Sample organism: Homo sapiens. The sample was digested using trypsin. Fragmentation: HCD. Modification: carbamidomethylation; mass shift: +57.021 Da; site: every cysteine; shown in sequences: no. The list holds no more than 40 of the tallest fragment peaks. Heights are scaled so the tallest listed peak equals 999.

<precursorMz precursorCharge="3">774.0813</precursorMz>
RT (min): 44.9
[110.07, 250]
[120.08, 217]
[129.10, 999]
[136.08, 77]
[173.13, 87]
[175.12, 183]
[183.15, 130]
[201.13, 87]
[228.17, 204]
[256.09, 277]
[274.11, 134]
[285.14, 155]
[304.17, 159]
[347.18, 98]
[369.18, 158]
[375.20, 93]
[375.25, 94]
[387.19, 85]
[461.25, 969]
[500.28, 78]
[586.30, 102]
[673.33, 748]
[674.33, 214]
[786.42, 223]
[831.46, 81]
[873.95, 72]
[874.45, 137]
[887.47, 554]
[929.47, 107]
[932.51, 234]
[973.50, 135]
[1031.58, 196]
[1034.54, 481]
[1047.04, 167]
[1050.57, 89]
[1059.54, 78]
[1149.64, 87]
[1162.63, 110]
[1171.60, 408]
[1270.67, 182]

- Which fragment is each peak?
  y1+ 175.12, y4+ 461.25, y6+ 673.33, y7+ 786.42, y8+ 887.47, y9+ 1034.54, y10+ 1171.60, y10++ 586.30, y11+ 1270.67, y15++ 873.95, y17++ 973.50, y18++ 1047.04, b2+ 228.17, b9+ 1050.57, b10+ 1149.64, y16-NH3++ 929.47, DGT-H2O internal 256.09, DGT internal 274.11, HF internal 285.14, FAQ internal 347.18, imm H 110.07, imm F 120.08, imm Y 136.08, y15++ isotope 874.45

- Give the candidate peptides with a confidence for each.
  VKFAQYAEIVHFTLPDGTQR (prob. 99%)